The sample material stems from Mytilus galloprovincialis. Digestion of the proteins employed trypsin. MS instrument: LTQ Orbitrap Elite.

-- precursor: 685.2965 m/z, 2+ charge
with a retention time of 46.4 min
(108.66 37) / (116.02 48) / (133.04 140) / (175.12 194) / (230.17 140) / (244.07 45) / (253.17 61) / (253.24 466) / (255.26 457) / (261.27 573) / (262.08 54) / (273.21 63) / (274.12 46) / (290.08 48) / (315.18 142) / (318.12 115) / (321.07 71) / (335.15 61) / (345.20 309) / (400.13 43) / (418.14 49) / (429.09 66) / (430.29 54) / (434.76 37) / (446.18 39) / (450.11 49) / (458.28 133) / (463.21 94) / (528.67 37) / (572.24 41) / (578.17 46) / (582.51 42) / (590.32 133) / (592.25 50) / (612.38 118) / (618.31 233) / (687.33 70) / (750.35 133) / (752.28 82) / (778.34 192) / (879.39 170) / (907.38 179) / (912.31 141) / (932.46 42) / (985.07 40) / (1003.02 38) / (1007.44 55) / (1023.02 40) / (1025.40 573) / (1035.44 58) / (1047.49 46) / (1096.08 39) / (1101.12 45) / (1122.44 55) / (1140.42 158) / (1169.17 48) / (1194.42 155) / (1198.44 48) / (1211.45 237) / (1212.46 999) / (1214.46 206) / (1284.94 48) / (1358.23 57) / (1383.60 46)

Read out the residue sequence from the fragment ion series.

Converting the precursor at m/z 685.2965 (2+) to neutral mass gives 1368.578 Da.

In the y series, reading runs from the C-terminus and begins at water plus a proton (19.018):
y1 175.12: +156.10 = R
y2 335.15: +160.03 = C(+57.02)
y3 463.21: +128.06 = Q
y4 592.25: +129.04 = E
y5 752.28: +160.03 = C(+57.02)
y6 912.31: +160.03 = C(+57.02)
y7 1025.40: +113.09 = L/I
From the last y ion to the intact peptide (MH+): 344.19 = D with the terminal +229.16

b fragments, read from the N-terminus, starting with one proton (1.007):
b1 345.20: +344.19 = D with the terminal +229.16
b2 458.28: +113.08 = L/I
b3 618.31: +160.03 = C(+57.02)
b4 778.34: +160.03 = C(+57.02)
b5 907.38: +129.04 = E
b6 1035.44: +128.06 = Q
(MH+ - H2O) less the final b ion: 316.14 = a gap, perhaps C(+57.02) + R

Answer: the peptide is (+229.16)-DIC(+57.02)C(+57.02)EQC(+57.02)R, with calculated mass 1368.579 Da. The masses do not tell L from I, so that choice is not read from the ladders.

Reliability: confident, 99%
Interpreted peaks:
175.12	y1+
335.15	y2+
463.21	y3+
592.25	y4+
752.28	y5+
912.31	y6+
1025.40	y7+
345.20	b1+
458.28	b2+
618.31	b3+
778.34	b4+
907.38	b5+
1035.44	b6+
318.12	y2-NH3+
446.18	y3-NH3+
430.29	a2+
590.32	a3+
750.35	a4+
879.39	a5+
400.13	C(+57.02)EQ-H2O internal
418.14	C(+57.02)EQ internal
450.11	C(+57.02)C(+57.02)E internal
578.17	C(+57.02)C(+57.02)EQ internal
133.04	C(cam) immonium
230.17	cleaved tag